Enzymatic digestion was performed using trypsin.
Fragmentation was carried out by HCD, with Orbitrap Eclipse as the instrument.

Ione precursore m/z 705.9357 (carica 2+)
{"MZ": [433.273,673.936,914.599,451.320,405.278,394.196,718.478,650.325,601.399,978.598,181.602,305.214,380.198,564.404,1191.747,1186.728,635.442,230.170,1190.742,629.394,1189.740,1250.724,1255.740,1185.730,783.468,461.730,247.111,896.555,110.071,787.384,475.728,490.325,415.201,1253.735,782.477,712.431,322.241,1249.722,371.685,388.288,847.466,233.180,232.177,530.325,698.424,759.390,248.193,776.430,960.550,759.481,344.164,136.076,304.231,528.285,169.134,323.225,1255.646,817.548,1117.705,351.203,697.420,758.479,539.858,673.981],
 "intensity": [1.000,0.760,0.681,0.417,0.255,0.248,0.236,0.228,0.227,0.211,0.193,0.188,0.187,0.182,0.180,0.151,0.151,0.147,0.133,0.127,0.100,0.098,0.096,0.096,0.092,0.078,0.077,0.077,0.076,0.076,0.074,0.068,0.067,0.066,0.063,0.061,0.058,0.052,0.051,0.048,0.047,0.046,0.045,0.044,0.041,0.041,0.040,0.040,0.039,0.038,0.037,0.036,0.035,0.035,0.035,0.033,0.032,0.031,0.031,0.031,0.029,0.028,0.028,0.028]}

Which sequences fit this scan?
[TMTpro]-QPVM[Oxidation]AIK[TMTpro]
Assignment confidence: 99%
Other candidates: none close

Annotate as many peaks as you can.
cleaved tag 305.21; int. PVM[Oxidation] 344.16; a1 405.28; int. PVM[Oxidation]A 415.20; b1 433.27; y1 451.32; int. PVM[Oxidation]AI 528.29; b2 530.33; y2 564.40; a3 601.40; b3 629.39; y3 635.44; precursor-CH4SO++ 673.94; precursor-NH3++ 697.42; b4-CH4SO 712.43; y4-CH4SO 718.48; b4 776.43; y4 782.48; b5-CH4SO 783.47; y5-CH4SO 817.55; b5 847.47; b6-CH4SO 896.56; y6-CH4SO 914.60; b6 960.55; y6 978.60

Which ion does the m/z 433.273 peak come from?
Peak m/z 433.273 -> b1: the first residue (Q), charge 1+.